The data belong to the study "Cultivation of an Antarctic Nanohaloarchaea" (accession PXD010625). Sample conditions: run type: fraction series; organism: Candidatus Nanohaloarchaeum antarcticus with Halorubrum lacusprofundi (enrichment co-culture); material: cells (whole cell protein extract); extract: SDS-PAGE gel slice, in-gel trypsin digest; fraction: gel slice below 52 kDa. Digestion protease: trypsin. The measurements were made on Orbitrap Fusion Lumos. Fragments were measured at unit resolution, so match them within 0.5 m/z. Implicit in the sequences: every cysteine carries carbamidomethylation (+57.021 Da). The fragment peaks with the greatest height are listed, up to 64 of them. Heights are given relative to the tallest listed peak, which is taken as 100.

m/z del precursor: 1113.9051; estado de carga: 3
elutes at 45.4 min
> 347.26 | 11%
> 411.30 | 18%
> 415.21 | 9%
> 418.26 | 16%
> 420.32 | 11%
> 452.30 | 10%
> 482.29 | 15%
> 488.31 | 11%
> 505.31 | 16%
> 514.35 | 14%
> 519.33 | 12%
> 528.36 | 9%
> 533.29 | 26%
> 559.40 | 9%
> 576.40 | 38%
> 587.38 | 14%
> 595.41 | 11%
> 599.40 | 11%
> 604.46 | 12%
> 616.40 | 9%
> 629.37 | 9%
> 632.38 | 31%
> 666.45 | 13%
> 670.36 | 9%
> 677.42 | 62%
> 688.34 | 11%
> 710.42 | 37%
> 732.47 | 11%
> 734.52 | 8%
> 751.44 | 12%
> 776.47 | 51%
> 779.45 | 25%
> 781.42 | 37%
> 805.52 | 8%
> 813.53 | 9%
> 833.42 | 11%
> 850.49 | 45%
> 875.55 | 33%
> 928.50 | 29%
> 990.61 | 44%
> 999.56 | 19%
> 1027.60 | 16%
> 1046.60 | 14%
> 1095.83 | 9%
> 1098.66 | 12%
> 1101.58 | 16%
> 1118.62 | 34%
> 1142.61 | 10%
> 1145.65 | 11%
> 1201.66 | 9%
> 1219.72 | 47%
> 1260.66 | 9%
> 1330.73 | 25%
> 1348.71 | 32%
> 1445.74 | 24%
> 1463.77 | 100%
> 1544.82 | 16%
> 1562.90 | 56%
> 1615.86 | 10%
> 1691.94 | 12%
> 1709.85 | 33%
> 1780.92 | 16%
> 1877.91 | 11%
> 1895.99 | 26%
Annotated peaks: 347.26 y3+, 418.26 y4+, 519.33 y5+, 576.40 y6+, 677.42 y7+, 776.47 y8+, 875.55 y9+, 990.61 y10+, 1118.62 y11+, 1219.72 y12+, 1348.71 y13+, 1463.77 y14+, 732.47 y14++, 1562.90 y15+, 1709.85 y16+, 1780.92 y17+, 1895.99 y18+, 420.32 b4+, 533.29 b5+, 632.38 b6+, 779.45 b7+, 850.49 b8+, 1046.60 b10+, 1145.65 b11+, 1260.66 b12+, 559.40 y6-NH3+, 1101.58 y11-NH3+, 1201.66 y12-H2O+, 1330.73 y13-H2O+, 1445.74 y14-H2O+, 1877.91 y18-H2O+, 833.42 b8-NH3+, 505.31 a5+, 751.44 a7+
Top hit: AYQGLVFAPVVDALDAFVDETQDVVTGTATVK (0.99)
Modifications: none | Molecular formula: C151H235N35O50 | Monoisotopic mass: 3338.6922 Da | Cleavages seen: 24 of 31 | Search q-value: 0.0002 | Neutral mass: 3338.693 Da | Residues the ladder does not order: A1-G4, P9-V10, A13-L14, T30-K32